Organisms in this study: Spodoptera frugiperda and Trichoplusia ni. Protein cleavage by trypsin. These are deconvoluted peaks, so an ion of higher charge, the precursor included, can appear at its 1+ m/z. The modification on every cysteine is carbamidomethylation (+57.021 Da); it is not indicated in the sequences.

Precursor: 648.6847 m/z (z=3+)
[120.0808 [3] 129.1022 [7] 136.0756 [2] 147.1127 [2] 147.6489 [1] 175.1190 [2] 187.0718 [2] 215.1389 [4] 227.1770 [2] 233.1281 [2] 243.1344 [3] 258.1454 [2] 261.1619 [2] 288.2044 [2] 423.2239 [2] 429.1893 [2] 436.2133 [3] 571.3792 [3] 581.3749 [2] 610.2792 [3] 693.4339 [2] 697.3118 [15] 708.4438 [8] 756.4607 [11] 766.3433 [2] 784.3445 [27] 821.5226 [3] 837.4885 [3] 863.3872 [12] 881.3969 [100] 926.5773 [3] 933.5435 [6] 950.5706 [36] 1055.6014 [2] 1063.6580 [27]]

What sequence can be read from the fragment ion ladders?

Precursor (3+) at m/z 648.6847: neutral mass 1943.032 Da.

y-ion series, C-terminus onward, starting at 19.018 (water plus a proton):
y1 175.1190: +156.1012 = R
y(n) 436.2133: +261.0943 = tentatively C(+57.02) + T, or F + N, or M(+15.99) + N, order unknown
y(n) 610.2792: +174.0659 = tentatively S + S
y(n) 697.3118: +87.0326 = S
y(n) 784.3445: +87.0327 = S
y(n) 881.3969: +97.0524 = P
The last y ion falls 1062.64 short of MH+, which corresponds to a gap that this step does not resolve

Start at 1.007 (a proton) and follow the b series from the N-terminus:
b(n) 708.4438: +707.4365 = a gap that this step does not resolve
b(n) 821.5226: +113.0788 = L/I
b(n) 950.5706: +129.0480 = E
b(n) 1063.6580: +113.0874 = L/I

From these steps alone: [gap 707.4365]LELPSS[gap 174.0659][gap 261.0943]R. I and L are not distinguished.

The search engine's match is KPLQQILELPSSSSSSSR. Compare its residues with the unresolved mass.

707.4365 = KPLQQI (calculated 707.433)
174.0659 = SS (calculated 174.064)
261.0943 = SSS (calculated 261.096)
Its calculated mass is 1943.032 Da, and the precursor gives 1943.032.

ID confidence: 0.99
Annotation: 175.1190 y1 | 215.1389 int LE-CO | 227.1770 int IL | 243.1344 int LE | 436.2133 y4 | 610.2792 y6 | 693.4339 int PLQQIL | 697.3118 y7 | 708.4438 b6 | 766.3433 y8-H2O | 784.3445 y8 | 821.5226 b7 | 863.3872 y9-H2O | 881.3969 y9 | 933.5435 b8-NH3 | 950.5706 b8 | 1063.6580 b9